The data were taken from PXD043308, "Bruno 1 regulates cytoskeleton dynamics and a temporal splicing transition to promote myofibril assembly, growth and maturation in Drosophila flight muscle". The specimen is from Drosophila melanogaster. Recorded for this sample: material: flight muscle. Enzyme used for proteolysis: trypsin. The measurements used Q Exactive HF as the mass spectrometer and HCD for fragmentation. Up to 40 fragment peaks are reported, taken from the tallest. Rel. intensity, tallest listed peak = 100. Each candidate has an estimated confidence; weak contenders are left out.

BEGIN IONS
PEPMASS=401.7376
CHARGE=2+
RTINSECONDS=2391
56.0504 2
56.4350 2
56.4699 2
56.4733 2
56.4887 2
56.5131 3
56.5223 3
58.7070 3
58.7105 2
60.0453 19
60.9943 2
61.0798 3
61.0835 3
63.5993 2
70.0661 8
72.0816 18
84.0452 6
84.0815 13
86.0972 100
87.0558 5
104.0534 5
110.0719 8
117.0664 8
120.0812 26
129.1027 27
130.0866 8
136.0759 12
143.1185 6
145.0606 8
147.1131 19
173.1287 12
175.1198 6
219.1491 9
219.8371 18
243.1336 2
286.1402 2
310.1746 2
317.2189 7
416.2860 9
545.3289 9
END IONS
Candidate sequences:
1. SGLEVGIK [high]
Mods: none
Elemental formula: C35H63N9O12
Calculated monoisotopic mass: 801.4596 Da
Error: +1.3 ppm
Matched intensity: 63%
Backbone bonds with an ion: 5 of 7
Protein: Probable cytochrome P450 4e1 (Cyp4e1, Q9V4T5)
Species: Drosophila melanogaster
Order taken from the database: S1-G2, G6-I7
Annotation: 147.1131 = y1 +K, 317.2189 = y3 +GI, 416.2860 = y4 +V, 545.3289 = y5 +E, 145.0606 = b2 +SG, 129.1027 = y1-H2O, 130.0866 = y1-NH3, 60.0453 = a1, 117.0664 = a2, 243.1336 = int(LE), 286.1402 = int(EVG), 72.0816 = imm V, 84.0452 = imm E-H2O, 84.0815 = imm K-NH3, 86.0972 = imm L/I